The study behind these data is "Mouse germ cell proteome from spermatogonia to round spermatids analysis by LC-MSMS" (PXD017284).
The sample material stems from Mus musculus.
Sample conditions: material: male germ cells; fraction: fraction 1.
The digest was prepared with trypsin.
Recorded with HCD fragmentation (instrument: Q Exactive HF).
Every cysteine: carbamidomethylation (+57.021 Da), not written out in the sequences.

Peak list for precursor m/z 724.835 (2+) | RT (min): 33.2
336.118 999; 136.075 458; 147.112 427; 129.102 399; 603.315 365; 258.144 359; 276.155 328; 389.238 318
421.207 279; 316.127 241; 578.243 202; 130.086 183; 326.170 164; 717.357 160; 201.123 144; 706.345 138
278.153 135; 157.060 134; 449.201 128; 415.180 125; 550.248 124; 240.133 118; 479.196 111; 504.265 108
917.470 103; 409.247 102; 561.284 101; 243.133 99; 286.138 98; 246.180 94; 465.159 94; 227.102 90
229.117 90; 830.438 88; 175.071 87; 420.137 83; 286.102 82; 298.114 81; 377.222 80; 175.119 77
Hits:
1. SSENNSLNPEVMK (high, 99%)
PTMs: none
Formula: C58H97N17O24S
Calculated mass: 1447.6613 Da
Intensity explained: 36%
Cleavages seen: 8 of 12
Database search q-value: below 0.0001
Observed mass: 1447.655 Da
Order not fixed by the main ion series: E3-N5, P9-E10
Fragment matches:
336.118 999 (n/a); 136.075 458 (n/a); 147.112 427 (y1+); 129.102 399 (y1-H2O+); 603.315 365 (y5+); 258.144 359 (n/a); 276.155 328 (n/a); 389.238 318 (n/a)
421.207 279 (n/a); 316.127 241 (internal NNS); 578.243 202 (n/a); 130.086 183 (y1-NH3+); 326.170 164 (internal PEV); 717.357 160 (y6+); 201.123 144 (n/a); 706.345 138 (n/a)
278.153 135 (y2+); 157.060 134 (b2-H2O+); 449.201 128 (n/a); 415.180 125 (n/a); 550.248 124 (n/a); 240.133 118 (n/a); 479.196 111 (n/a); 504.265 108 (n/a)
917.470 103 (y8+); 409.247 102 (n/a); 561.284 101 (n/a); 243.133 99 (n/a); 286.138 98 (n/a); 246.180 94 (n/a); 465.159 94 (n/a); 227.102 90 (n/a)
229.117 90 (n/a); 830.438 88 (y7+); 175.071 87 (b2+); 420.137 83 (n/a); 286.102 82 (b3-H2O+); 298.114 81 (internal NNS-H2O); 377.222 80 (y3+); 175.119 77 (n/a)